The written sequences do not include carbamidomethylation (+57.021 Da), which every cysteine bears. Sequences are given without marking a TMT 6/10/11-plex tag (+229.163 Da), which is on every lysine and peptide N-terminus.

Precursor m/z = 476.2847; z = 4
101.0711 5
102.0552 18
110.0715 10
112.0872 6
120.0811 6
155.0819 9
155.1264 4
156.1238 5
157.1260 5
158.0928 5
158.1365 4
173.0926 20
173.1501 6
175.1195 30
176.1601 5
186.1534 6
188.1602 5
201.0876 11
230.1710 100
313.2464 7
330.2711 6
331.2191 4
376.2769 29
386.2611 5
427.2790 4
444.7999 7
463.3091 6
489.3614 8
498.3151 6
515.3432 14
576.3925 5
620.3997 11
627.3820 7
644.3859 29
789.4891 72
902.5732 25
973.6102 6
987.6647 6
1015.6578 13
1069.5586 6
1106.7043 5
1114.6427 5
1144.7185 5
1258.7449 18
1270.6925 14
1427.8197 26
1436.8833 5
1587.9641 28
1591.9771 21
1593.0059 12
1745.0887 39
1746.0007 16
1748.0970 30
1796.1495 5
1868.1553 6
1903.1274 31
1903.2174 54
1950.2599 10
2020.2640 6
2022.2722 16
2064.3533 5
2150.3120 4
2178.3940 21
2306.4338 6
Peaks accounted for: tag ion (230.1710), b3 (789.4891), y1 (175.1195), y5 (644.3859), b4 (902.5732), Imm-E (102.0552), b7 (1258.7449), y4 (515.3432), b5 (1015.6578), Imm-R-NH3 (112.0872), y4-NH3 (498.3151), a5 (987.6647), Imm-Q (101.0711), y1-NH3 (158.0928), y3-NH3 (427.2790), y2 (331.2191)
Top candidate: KSDLIQDEALRR, 99%
Modified residues: only the fixed ones
Chemical formula: C76[13C]8H146N22[15N]2O25
Error: -0.2 ppm
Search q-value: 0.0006
Protein match: E3 SUMO-protein ligase NSE2 (NSMCE2, Q96MF7)
Location: 222-233
Protein's organism: Homo sapiens
Neutral mass: 1901.110 Da
Order not fixed by the main ion series: K1-D3, Q6-D7, A9-L10

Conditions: This sample is of Homo sapiens origin. Conditions of this sample: strain: iPSC line with NKX2-1 GFP and SFTPC tdTomato reporters; material: iPSC-derived alveolar epithelial type 2 cells; genotype: doxycycline-inducible KRAS G12D in AAVS1; extract: whole proteome; tmt mix: doxycycline vs vehicle. The digest was prepared with trypsin. Acquired on Q Exactive HF-X. Fragment peaks have been charge-reduced to 1+ wherever their charge could be determined.